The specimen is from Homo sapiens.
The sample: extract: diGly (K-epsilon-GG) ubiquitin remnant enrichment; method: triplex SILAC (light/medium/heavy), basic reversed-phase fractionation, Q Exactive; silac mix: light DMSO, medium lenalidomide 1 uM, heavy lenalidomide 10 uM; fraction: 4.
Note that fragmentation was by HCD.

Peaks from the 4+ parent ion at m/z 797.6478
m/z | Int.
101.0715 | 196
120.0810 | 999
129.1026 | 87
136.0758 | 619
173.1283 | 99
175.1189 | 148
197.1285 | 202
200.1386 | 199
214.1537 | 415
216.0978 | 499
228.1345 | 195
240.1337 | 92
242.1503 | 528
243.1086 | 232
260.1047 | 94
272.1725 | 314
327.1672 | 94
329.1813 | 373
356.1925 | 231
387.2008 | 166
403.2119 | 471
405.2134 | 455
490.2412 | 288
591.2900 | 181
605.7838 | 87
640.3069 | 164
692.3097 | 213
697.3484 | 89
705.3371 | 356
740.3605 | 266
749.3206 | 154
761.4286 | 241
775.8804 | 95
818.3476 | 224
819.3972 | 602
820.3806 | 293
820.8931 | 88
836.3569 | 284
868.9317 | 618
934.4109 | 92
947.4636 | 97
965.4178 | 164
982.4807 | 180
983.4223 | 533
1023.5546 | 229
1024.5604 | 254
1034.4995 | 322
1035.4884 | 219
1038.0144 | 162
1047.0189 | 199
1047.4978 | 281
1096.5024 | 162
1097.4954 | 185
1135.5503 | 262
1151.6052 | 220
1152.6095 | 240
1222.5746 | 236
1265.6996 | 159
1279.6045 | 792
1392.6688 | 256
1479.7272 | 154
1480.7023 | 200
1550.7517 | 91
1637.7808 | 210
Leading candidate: QLYPSC[+57.0215]SFIQNLVSASLGSTSKNTSPMRN [confident, 98%]
PTMs: carbamidomethylation on C6; Elemental formula: C135H219N39O46S2; Error: +5.7 ppm; Explained intensity: 68%; Backbone bonds with an ion: 18 of 28; Protein match: Baculoviral IAP repeat-containing protein 2 (BIRC2, Q13490); Position in protein: 105-133; Measured neutral mass: 3186.562 Da
Annotation: 120.0810 imm(F), 1279.6045 y12+, 136.0758 imm(Y), 868.9317 y17++, 819.3972 y16++, 983.4223 b8+, 242.1503 b2+, 216.0978 int NT, 405.2134 b3+, 214.1537 a2+, 329.1813 int ASLG, 705.3371 y6+, 1034.4995 y9+, 836.3569 b7+, 740.3605 y14++, 1135.5503 y10+, 1392.6688 y13+, 1222.5746 y11+, 243.1086 int QN, 356.1925 int IQN, 818.3476 b7-H2O+, 1637.7808 b14+, 200.1386 int NL-CO, 101.0715 a1+, 228.1345 int NL, 982.4807 y19++, 387.2008 b3-H2O+, 965.4178 b8-H2O+, 640.3069 y12++, 1038.0144 y20-NH3++, 1096.5024 b9+, 1479.7272 y14+, 749.3206 b6+, 947.4636 y8+, 775.8804 y15++, 1550.7517 b13+